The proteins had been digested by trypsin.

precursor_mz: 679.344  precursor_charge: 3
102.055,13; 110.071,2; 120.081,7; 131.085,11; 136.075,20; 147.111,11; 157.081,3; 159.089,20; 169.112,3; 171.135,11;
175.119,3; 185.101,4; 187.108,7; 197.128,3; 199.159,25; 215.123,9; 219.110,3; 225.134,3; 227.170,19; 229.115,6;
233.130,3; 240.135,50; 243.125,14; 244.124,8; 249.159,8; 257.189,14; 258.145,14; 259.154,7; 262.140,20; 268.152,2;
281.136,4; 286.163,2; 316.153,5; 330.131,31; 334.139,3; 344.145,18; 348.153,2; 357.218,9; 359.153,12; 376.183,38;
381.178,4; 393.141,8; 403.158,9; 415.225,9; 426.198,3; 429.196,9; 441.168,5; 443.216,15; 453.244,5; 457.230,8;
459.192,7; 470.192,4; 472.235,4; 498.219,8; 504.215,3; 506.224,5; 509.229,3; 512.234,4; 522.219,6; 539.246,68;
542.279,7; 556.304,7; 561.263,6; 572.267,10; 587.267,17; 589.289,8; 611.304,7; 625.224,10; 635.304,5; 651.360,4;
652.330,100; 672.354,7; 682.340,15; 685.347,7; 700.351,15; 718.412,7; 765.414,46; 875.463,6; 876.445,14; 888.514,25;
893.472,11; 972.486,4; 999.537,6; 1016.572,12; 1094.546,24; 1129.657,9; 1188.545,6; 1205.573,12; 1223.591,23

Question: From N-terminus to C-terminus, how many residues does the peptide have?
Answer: Length: 18 residues.

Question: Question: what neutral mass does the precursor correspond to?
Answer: The m/z less the proton mass (1.00728), all multiplied by 3, is 2035.010 Da.

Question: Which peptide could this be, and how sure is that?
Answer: ASVVDDIIESNQILYNDK
ID confidence: very high, 99%

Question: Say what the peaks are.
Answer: imm. E (102.055); imm. Y (136.075); y1 (147.111); int. SV (187.108); b3-H2O (240.135); b3 (258.145); y2 (262.140); int. VDD (330.131); int. DDI (344.145); y3-NH3 (359.153); y3 (376.183); int. YND (393.141); int. VVDD (429.196); int. VDDI (443.216); int. DDII (457.230); b5 (472.235); int. LYND (506.224); y4-NH3 (522.219); y4 (539.246); b6 (587.267); y5-NH3 (635.304); y5 (652.330); a7 (672.354); b7-H2O (682.340); b7 (700.351); y6 (765.414); y7-H2O (875.463); y7-NH3 (876.445); y7 (893.472); y9 (1094.546); y10-H2O (1205.573); y10 (1223.591)

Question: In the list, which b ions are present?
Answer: b3, b5, b6 and b7.

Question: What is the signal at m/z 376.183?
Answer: m/z 376.183 is y3: the last 3 residues (NDK), charge 1+.